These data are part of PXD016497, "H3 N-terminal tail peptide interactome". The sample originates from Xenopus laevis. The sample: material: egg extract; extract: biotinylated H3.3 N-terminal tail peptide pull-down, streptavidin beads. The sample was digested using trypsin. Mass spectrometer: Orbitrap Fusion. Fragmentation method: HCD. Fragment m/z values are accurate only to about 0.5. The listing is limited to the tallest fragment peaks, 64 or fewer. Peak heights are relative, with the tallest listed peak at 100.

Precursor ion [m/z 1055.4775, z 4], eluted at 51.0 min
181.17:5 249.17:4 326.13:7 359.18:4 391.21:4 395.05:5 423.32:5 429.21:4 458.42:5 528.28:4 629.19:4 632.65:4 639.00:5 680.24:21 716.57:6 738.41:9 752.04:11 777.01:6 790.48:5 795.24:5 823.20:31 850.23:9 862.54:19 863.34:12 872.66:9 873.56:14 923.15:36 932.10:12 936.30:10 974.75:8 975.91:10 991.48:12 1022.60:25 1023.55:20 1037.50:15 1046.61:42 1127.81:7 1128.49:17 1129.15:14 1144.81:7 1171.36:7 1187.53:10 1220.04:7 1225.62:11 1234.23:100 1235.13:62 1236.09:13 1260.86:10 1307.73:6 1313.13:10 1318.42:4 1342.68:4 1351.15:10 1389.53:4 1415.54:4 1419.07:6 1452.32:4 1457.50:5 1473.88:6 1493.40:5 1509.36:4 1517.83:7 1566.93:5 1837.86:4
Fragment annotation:
y3 +PSR	359.18
y11++	680.24
y15++	873.56
y17++ +SD	974.75
y19++ +SG	1046.61
y20++ +Y	1128.49
y22++ +PD	1234.23
y22+++	823.20
y23++ +F	1307.73
y24++ +S	1351.15
y25++ +E	1415.54
b2 +TF	249.17
b11	1187.53
b13 +SD	1389.53
y6-H2O	716.57
y19-H2O++	1037.50
y7 or b8	862.54
Putative IDs:
  TFRGGQNTPVESDESFPDYSGSDNSGEPRDQQVLYPSR - 0.90
Theoretical neutral mass: 4217.8799 Da
Mass error: +0.2 ppm
Matched intensity: 42%
Backbone bonds with an ion: 12 of 37
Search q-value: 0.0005
Species: Xenopus laevis
Neutral mass: 4217.881 Da
Order not fixed by the main ion series: T1-F2, R3-E11, S12-D13, P17-D18, S20-G21, S22-D23, N24-E27, P28-Y35, P36-R38